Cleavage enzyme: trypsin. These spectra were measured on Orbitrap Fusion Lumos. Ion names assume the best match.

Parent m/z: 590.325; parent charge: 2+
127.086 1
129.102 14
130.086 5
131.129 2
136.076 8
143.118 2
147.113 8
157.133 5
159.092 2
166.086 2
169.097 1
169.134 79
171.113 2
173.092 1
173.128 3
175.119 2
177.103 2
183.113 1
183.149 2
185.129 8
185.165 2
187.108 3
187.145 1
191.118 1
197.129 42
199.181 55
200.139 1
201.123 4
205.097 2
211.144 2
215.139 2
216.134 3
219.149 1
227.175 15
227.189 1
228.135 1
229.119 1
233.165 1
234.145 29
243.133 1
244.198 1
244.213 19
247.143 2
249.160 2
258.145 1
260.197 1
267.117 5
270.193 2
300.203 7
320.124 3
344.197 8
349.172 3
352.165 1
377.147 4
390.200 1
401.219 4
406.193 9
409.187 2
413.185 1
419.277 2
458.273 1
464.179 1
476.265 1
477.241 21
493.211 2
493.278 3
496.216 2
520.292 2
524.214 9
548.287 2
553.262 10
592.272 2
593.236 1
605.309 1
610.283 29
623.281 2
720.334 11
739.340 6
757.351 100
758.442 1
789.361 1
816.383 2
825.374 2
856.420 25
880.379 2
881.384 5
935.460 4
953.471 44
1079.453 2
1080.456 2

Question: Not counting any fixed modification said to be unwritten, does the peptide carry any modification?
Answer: No reportable modification.

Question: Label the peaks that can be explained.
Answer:
  129.10 y1-H2O
  130.09 y1-NH3
  147.11 y1
  169.13 internal PV-CO
  177.10 internal FG-CO
  183.15 internal IP-CO
  197.13 internal PV
  199.18 a2
  205.10 internal FG
  211.14 internal IP
  216.13 y2-H2O
  219.15 internal VF-CO
  227.18 b2
  234.15 y2
  247.14 internal VF
  320.12 internal FGD
  344.20 internal PVF
  349.17 y3
  352.17 internal FGF
  377.15 internal GFGD
  401.22 internal PVFG
  406.19 y4
  409.19 internal FGFG
  477.24 y9++
  548.29 internal PVFGF
  553.26 y5
  592.27 y6-H2O
  605.31 internal PVFGFG
  610.28 y6
  739.34 y7-H2O
  757.35 y7
  856.42 y8
  935.46 y9-H2O
  953.47 y9

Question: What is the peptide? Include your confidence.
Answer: LIPVFGFGDSK
P(correct): 99%

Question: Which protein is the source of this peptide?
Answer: VWFA domain-containing protein (EHI_096790, C4LWI9), residues 93 to 103.

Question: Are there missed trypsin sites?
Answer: Zero missed sites.